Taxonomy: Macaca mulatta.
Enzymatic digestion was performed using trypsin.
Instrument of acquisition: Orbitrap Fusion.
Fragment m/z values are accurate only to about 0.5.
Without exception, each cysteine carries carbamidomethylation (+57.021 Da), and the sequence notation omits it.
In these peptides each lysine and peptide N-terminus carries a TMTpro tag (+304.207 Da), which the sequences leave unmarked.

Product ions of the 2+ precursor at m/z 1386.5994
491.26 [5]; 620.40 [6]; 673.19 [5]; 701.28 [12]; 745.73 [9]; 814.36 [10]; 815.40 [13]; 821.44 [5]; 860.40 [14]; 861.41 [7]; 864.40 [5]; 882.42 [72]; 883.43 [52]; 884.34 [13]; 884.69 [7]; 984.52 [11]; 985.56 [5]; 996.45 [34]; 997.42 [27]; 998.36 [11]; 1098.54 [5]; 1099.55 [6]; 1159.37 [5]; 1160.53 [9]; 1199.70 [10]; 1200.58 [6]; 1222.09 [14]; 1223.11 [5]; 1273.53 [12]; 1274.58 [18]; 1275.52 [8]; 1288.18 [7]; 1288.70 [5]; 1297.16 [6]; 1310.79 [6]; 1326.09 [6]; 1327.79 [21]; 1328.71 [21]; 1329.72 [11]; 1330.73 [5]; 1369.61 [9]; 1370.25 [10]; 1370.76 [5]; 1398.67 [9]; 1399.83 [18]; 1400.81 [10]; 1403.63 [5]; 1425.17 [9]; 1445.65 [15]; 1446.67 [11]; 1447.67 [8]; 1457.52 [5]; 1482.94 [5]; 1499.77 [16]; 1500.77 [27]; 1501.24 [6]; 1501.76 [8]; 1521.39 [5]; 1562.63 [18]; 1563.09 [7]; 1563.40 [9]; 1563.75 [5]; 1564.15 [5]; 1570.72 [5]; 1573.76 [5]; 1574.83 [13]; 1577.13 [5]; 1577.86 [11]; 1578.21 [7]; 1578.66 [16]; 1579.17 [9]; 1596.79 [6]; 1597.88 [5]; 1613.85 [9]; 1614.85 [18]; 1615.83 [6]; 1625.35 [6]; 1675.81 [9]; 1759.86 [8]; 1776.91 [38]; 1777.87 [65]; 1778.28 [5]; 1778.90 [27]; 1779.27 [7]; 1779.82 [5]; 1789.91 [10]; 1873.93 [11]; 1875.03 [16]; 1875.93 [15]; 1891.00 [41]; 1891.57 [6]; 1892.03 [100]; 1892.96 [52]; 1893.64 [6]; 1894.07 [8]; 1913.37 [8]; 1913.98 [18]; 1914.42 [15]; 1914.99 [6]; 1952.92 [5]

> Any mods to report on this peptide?
Nope.

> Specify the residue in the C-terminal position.
Tyrosine, symbol Y.

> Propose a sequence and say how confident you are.
WESNYNTQATNYNPGDQSTDY
Est. probability: 0.99

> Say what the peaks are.
491.26 (b_1); 620.40 (b_2); 821.44 (b_4); 864.40 (y_8-H2O); 882.42 (y_8); 883.43 (y_8 iso1); 984.52 (b_5); 985.56 (b_5 iso1); 996.45 (y_9); 997.42 (y_9 iso1); 1098.54 (b_6); 1159.37 (y_10); 1199.70 (b_7); 1200.58 (b_7 iso1); 1273.53 (y_11); 1310.79 (b_8-NH3); 1327.79 (b_8); 1328.71 (b_8 iso1); 1398.67 (b_9); 1445.65 (y_13); 1446.67 (y_13 iso1); 1499.77 (b_10); 1573.76 (y_14); 1596.79 (b_11-NH3); 1597.88 (b_11-NH3 iso1); 1613.85 (b_11); 1759.86 (b_12-NH3); 1776.91 (b_12); 1873.93 (b_13-NH3); 1891.00 (b_13)

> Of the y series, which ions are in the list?
y8, y9, y10, y11, y13 and y14.

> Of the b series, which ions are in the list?
b1, b2, b4, b5, b6, b7, b8, b9, b10, b11, b12 and b13.

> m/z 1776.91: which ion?
The peak at m/z 1776.91 is the ion b_12, which here means the first 12 residues (WESNYNTQATNY), charge 1+.